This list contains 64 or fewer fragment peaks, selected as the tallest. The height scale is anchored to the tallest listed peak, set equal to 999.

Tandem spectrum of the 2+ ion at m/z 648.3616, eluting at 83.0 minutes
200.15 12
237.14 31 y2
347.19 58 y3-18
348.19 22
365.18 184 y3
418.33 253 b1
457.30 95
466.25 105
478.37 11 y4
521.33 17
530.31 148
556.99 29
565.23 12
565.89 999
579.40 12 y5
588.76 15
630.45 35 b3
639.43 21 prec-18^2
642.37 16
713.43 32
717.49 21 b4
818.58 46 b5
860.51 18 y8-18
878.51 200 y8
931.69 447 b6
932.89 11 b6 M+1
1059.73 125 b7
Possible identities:
1) [TMTpro]-LPDSTIQAF, firm
Modifications: a TMTpro tag on the N-terminus; Calculated mass: 1294.7094 Da; Error: -0.5 ppm; Bonds covered: 6 of 8; Residues whose order the peaks leave open: P2-D3, A8-F9

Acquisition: Sample source (organism): Streptomyces venezuelae. Recorded for this sample: strain: NRRL B-65442; material: mycelium from agar colonies; time: 5 days; mixed channels: wild type and mtrA deletion, each on MYM agar and R2YE agar; genome: NZ_CP018074.1. The digest was prepared with trypsin. Acquisition details: instrument Orbitrap Eclipse, fragmentation CID. Fragment masses are of low resolution, good to about 0.5 m/z.